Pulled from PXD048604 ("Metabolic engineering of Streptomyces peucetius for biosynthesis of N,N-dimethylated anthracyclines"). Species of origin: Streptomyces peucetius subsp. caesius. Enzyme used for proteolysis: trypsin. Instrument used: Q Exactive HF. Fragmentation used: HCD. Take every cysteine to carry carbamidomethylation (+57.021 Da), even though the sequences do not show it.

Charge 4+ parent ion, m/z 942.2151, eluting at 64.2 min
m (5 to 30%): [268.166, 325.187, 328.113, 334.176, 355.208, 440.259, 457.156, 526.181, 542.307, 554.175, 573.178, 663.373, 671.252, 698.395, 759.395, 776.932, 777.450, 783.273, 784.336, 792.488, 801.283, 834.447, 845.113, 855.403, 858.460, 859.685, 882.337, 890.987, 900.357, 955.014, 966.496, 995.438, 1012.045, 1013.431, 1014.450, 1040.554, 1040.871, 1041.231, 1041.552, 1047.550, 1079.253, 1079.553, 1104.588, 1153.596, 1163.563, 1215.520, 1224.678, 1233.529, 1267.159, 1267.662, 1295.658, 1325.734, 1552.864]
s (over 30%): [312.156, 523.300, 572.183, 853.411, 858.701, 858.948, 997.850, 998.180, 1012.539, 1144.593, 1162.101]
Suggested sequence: TGAPDDEDVLYGPLN(deam)NANQLDQVTGFIDRLPAHAK, probability 80%; or TGAPDDEDVLYGPLNN(deam)ANQLDQVTGFIDRLPAHAK, probability 15%; or TGAPDDEDVLYGPLNNAN(deam)QLDQVTGFIDRLPAHAK, probability 5%
Protein match: Gamma-aminobutyraldehyde dehydrogenase (OGH68_26705, A0ABY6ICG6); Position in protein: 314-348; Measured neutral mass: 3764.831 Da
Matched peaks for the leading candidate: 355.208: y3 +HAK, 523.300: y5 +PA, 792.488: y7 +RL, 1224.678: y11, 1325.734: y12 +T, 663.373: y12^2, 1552.864: y14 +QV, 776.932: y14^2, 834.447: y15^2 +D, 890.987: y16^2 +L, 955.014: y17^2 +Q, 1012.045: y18^2 +N, 1047.550: y19^2 +A, 1104.588: y20^2 +N, 1162.101: y21^2 +N(deam), 1267.159: y23^2 +PL, 845.113: y23^3, 1295.658: y24^2 +G, 801.283: b8, 900.357: b9 +V, 1013.431: b10 +L, 1233.529: b12 +YG, 1153.596: y21-NH3^2, 783.273: b8-H2O, 882.337: b9-H2O, 995.438: b10-H2O, 1215.520: b12-H2O, 268.166: internal-GPL, 328.113: internal-PDD, 334.176: internal-LYG, 457.156: internal-PDDE, 572.183: internal-PDDED, 671.252: internal-PDDEDV, 1267.662: y23^2+i